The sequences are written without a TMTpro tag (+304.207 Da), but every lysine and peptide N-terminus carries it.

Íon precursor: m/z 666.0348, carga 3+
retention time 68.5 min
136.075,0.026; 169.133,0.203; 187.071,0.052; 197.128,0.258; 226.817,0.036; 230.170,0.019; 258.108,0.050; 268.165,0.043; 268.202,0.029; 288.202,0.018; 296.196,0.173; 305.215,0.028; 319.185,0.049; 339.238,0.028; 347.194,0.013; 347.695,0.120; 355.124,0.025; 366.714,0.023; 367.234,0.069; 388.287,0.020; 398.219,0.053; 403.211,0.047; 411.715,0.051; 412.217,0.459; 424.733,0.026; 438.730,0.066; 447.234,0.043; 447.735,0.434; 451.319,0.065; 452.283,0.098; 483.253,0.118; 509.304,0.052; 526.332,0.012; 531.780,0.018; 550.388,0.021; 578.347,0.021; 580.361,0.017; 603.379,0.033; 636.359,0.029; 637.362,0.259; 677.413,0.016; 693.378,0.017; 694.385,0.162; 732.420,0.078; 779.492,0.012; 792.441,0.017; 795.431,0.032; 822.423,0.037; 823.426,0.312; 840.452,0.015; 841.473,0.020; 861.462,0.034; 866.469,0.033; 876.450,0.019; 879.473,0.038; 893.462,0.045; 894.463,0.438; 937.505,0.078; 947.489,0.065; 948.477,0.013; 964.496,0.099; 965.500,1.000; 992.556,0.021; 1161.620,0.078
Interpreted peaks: 136.075 -> imm(Y), 305.215 -> whole tag, 451.319 -> y1, 578.347 -> b3, 580.361 -> y2, 677.413 -> b4, 792.441 -> b5, 841.473 -> y4, 861.462 -> b6-18, 879.473 -> b6, 992.556 -> b7
Suggested sequence: VSSVN(deam)SIYFNEK
Match confidence: 0.85
Mods: deamidation on N5; Elemental formula: C78[13C]14H144N16[15N]4O28; Cleavages seen: 8 of 11; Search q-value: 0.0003; Source protein: Similar to cell wall-associated protein wapA (Bd0109, Q6MRH5); Residues: 421-432; Precursor neutral mass: 1995.083 Da; Residues the ladder does not order: V1-S3, F9-N10

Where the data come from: Proteins were cut into peptides with trypsin. Measurements were performed with Orbitrap Fusion Lumos as the instrument.